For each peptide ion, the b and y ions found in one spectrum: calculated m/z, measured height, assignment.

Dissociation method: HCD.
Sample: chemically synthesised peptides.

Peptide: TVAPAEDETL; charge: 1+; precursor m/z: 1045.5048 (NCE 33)
132.102 -- 3 y1
201.123 -- 30 b2
233.150 -- 13 y2
272.160 -- 17 b3
362.192 -- 2 y3
369.213 -- 5 b4
440.250 -- 4 b5
569.293 -- 4 b6
606.262 -- 4 y5
677.299 -- 3 y6
684.320 -- 3 b7
774.352 -- 100 y7
813.362 -- 4 b8
845.389 -- 28 y8

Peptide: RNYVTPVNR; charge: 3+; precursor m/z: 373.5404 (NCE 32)
175.119 -- 30 y1
243.145 -- 14 y4(2+)
271.151 -- 35 b2
289.162 -- 15 y2
317.669 -- 8 b5(2+)
388.230 -- 28 y3
434.215 -- 91 b3
485.283 -- 100 y4
533.283 -- 34 b4
586.331 -- 18 y5
634.331 -- 5 b5

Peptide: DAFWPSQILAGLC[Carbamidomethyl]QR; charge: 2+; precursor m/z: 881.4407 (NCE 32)
175.119 -- 2 y1
187.071 -- 7 b2
303.178 -- 2 y2
334.140 -- 30 b3
463.208 -- 7 y3
520.219 -- 8 b4
576.292 -- 3 y4
617.272 -- 1 b5
621.835 -- 10 y11(2+)
633.314 -- 21 y5
704.351 -- 24 y6
714.874 -- 10 y12(2+)
817.435 -- 27 y7
930.519 -- 14 y8
1058.578 -- 6 y9
1145.609 -- 11 y10
1242.662 -- 100 y11
1428.742 -- 3 y12

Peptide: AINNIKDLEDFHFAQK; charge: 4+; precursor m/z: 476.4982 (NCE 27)
147.113 -- 4 y1
185.128 -- 8 b2
315.672 -- 4 y5(2+)
346.208 -- 2 y3
389.206 -- 17 y6(2+)
446.719 -- 3 y7(2+)
459.898 -- 1 y11(3+)
493.277 -- 7 y4
511.241 -- 2 y8(2+)
535.607 -- 6 y13(3+)
567.783 -- 3 y9(2+)
573.621 -- 100 y14(3+)
611.316 -- 25 y15(3+)
625.296 -- 8 y10(2+)
630.336 -- 3 y5
689.344 -- 10 y11(2+)
745.886 -- 4 y12(2+)
777.404 -- 1 y6
802.907 -- 3 y13(2+)
859.928 -- 1 y14(2+)
892.431 -- 2 y7

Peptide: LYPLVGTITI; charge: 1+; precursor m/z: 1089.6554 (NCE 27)
233.150 -- 5 y2
277.155 -- 13 b2
374.207 -- 23 b3
487.292 -- 25 b4
504.303 -- 2 y5
586.360 -- 42 b5
603.371 -- 15 y6
643.381 -- 15 b6
744.429 -- 35 b7
813.508 -- 100 y8
857.513 -- 27 b8
958.561 -- 11 b9
976.571 -- 3 y9

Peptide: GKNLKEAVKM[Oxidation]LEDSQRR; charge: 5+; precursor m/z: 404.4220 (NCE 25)
175.119 -- 9 y1
186.124 -- 27 b2
271.176 -- 10 b5(2+)
273.659 -- 100 y4(2+)
300.167 -- 13 b3
301.826 -- 2 y7(3+)
323.534 -- 1 b9(3+)
331.172 -- 26 y5(2+)
331.220 -- 2 y2
335.698 -- 16 b6(2+)
350.838 -- 13 y8(3+)
371.216 -- 9 b7(2+)
372.546 -- 14 b10(3+)
393.536 -- 23 y9(3+)
395.694 -- 56 y6(2+)
410.241 -- 6 b11(3+)
413.251 -- 25 b4
420.751 -- 7 b8(2+)
426.559 -- 20 y10(3+)
450.238 -- 56 y11(3+)
452.236 -- 90 y7(2+)
484.798 -- 20 b9(2+)
491.597 -- 22 b13(3+)
493.252 -- 65 y12(3+)
520.608 -- 2 b14(3+)
525.753 -- 35 y8(2+)
535.951 -- 10 y13(3+)
541.346 -- 7 b5
546.311 -- 2 y4
558.316 -- 7 b10(2+)
563.294 -- 3 b15(3+)
573.645 -- 2 y14(3+)
589.801 -- 12 y9(2+)
639.335 -- 4 y10(2+)
739.375 -- 1 y12(2+)
741.425 -- 3 b7
840.494 -- 7 b8

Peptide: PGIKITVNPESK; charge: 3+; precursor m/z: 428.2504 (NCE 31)
147.113 -- 15 y1
155.081 -- 15 b2
230.624 -- 24 y4(2+)
234.145 -- 69 y2
255.176 -- 3 b5(2+)
268.166 -- 14 b3
287.645 -- 3 y5(2+)
305.700 -- 7 b6(2+)
355.234 -- 4 b7(2+)
363.187 -- 13 y3
396.261 -- 14 b4
412.255 -- 5 b8(2+)
460.240 -- 100 y4
460.782 -- 4 b9(2+)
508.293 -- 15 y9(2+)
509.345 -- 8 b5
525.303 -- 3 b10(2+)
564.835 -- 2 y10(2+)
574.283 -- 45 y5
593.346 -- 20 y11(2+)
610.392 -- 15 b6
673.352 -- 15 y6
709.461 -- 9 b7
774.399 -- 21 y7
823.504 -- 11 b8
887.483 -- 14 y8
1015.578 -- 2 y9

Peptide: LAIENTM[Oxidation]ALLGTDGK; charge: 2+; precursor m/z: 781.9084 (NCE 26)
147.113 -- 4 y1
185.128 -- 64 b2
204.134 -- 23 y2
298.213 -- 34 b3
319.161 -- 23 y3
420.209 -- 16 y4
427.255 -- 20 b4
477.230 -- 100 y5
511.763 -- 3 y10(2+)
541.298 -- 7 b5
568.784 -- 8 y11(2+)
590.314 -- 68 y6
633.306 -- 10 y12(2+)
642.346 -- 7 b6
689.848 -- 41 y13(2+)
703.398 -- 27 y7
725.366 -- 8 y14(2+)
774.436 -- 37 y8
789.381 -- 10 b7
860.418 -- 10 b8
921.471 -- 31 y9
973.502 -- 13 b9
1022.519 -- 36 y10
1086.586 -- 7 b10
1136.562 -- 62 y11
1143.608 -- 1 b11
1244.656 -- 1 b12
1265.604 -- 61 y12
1359.682 -- 1 b13
1378.688 -- 13 y13
1449.725 -- 3 y14

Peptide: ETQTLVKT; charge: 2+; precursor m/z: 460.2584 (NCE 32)
120.066 -- 24 y1
230.660 -- 1 y4(2+)
231.098 -- 6 b2
248.160 -- 100 y2
347.229 -- 26 y3
359.156 -- 2 b3
460.204 -- 2 b4
460.313 -- 19 y4
561.361 -- 32 y5
573.288 -- 1 b5
689.419 -- 11 y6
790.467 -- 3 y7

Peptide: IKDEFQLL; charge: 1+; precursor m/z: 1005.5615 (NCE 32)
132.102 -- 9 y1
242.186 -- 27 b2
245.186 -- 5 y2
357.213 -- 36 b3
373.245 -- 5 y3
486.256 -- 36 b4
633.324 -- 53 b5
761.383 -- 100 b6
874.467 -- 88 b7
892.477 -- 24 y7